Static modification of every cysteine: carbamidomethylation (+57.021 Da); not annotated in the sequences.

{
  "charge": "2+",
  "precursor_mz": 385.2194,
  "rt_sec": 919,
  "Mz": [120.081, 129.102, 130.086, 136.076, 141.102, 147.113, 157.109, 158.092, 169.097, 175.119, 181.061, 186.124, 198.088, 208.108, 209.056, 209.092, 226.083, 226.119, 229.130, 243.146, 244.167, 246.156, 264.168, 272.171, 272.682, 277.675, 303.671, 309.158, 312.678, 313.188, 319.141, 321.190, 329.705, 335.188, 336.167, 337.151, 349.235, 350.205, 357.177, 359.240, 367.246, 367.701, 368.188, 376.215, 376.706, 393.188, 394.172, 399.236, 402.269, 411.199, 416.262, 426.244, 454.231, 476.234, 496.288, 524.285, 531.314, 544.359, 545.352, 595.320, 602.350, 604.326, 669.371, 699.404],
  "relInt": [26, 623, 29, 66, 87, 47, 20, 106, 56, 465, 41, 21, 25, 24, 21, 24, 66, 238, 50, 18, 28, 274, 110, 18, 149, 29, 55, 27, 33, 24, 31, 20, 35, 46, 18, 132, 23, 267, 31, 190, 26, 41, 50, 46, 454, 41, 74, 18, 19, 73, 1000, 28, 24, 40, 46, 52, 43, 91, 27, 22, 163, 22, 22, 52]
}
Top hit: [Gln->pyro-Glu]-QNKGLAR
Match probability: 0.99
Theoretical neutral mass: 768.4242 Da; Error: +0.0 ppm; Share of listed intensity explained: 60%; Neutral mass: 768.424 Da
Labelled peaks:
416.26: y4
175.12: y1
376.71: prec-17(2+)
246.16: y2
359.24: y3
272.68: y5(2+)
337.15: b3-17
264.17: y5-17(2+)
158.09: y1-17
544.36: y5
394.17: b4-17
411.20: b4
226.08: b2
524.29: b5
229.13: y2-17
496.29: a5
376.22: prec-18(2+)
393.19: b4-18
329.71: y6(2+)
198.09: a2
595.32: b6
209.06: b2-17
186.12: internal KG
321.19: y6-17(2+)
157.11: y1-18
336.17: b3-18
243.15: internal NK
399.24: y4-17

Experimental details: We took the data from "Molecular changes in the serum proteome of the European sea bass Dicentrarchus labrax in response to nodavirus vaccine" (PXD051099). Organism(s): Dicentrarchus labrax. Sample conditions: material: blood serum. Digested with trypsin. MS used: Orbitrap Exploris 480.